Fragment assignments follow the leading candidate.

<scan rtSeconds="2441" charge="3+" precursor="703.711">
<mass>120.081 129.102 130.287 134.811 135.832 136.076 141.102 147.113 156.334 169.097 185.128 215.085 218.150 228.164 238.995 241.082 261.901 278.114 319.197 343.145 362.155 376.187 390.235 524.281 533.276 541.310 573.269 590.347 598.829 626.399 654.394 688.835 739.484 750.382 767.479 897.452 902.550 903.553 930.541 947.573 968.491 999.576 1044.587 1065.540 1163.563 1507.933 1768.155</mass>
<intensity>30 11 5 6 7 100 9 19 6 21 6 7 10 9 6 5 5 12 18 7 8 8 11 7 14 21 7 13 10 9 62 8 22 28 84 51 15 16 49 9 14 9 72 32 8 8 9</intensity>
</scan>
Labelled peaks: 147.113 -> y1 | 218.150 -> y2 | 319.197 -> y3 | 390.235 -> y4 | 590.347 -> y6 | 750.382 -> y7 | 897.452 -> y8 | 968.491 -> y9 | 1065.540 -> y10 | 533.276 -> y10++ | 541.310 -> b4 | 654.394 -> b5 | 767.479 -> b6 | 930.541 -> b7 | 1044.587 -> b8 | 524.281 -> b4-NH3 | 129.102 -> a1 | 626.399 -> a5 | 739.484 -> a6 | 902.550 -> a7 | 141.102 -> internal PA-CO | 169.097 -> internal PA | 185.128 -> internal LA | 278.114 -> internal YN | 120.081 -> immonium F | 136.076 -> immonium Y | 903.553 -> a7 M+1
Possible sequences:
  (+57.02)-VRVELLYNPAFC(+57.02)SLATAK - 0.65
  VRVE(+57.02)LLYNPAFC(+57.02)SLATAK - 0.10
The peaks do not settle the modification site.
Precursor neutral mass: 2108.111 Da

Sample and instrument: Sample from Homo sapiens. Recorded for this sample: strain: TC-71; material: extracellular vesicles from cell culture medium; health: Ewing sarcoma; medium: IMDM with 10% vesicle-depleted fetal bovine serum; time: 24 h conditioning; extract: RIPA lysate, tryptic digest. Enzyme: trypsin. Spectra from Q Exactive.